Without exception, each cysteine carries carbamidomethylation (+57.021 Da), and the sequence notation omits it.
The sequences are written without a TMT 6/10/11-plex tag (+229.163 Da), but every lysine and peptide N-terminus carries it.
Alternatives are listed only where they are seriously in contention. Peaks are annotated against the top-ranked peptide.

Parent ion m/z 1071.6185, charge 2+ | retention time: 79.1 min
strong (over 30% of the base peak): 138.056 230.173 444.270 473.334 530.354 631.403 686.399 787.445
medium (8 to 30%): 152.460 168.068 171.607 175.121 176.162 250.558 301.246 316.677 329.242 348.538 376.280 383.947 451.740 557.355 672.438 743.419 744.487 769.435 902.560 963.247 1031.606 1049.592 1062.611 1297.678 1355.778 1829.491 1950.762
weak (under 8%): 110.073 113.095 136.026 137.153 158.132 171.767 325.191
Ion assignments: 376.280 -> y1, 473.334 -> y2, 530.354 -> y3, 631.403 -> y4, 744.487 -> y5, 902.560 -> y7, 1031.606 -> y8, 1355.778 -> y11, 329.242 -> b1, 444.270 -> b2, 557.355 -> b3, 686.399 -> b4, 787.445 -> b5, 769.435 -> b5-H2O, 301.246 -> a1, 1062.611 -> precursor-H2O++, 325.191 -> PNL internal, 230.173 -> tag ion
First choice: VDIETPNLEGTLTGPK, probability 99%
Share of listed intensity explained: 73%
Bond coverage: 12 of 15
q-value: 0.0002

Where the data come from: Sample details: organism: Mus musculus; material: skin; treatment: vehicle (propylene glycol, ethanol, water); time: 1 week; fraction: 4. Enzyme: trypsin. The peptide ions were fragmented by HCD; the mass spectrometer was Q Exactive.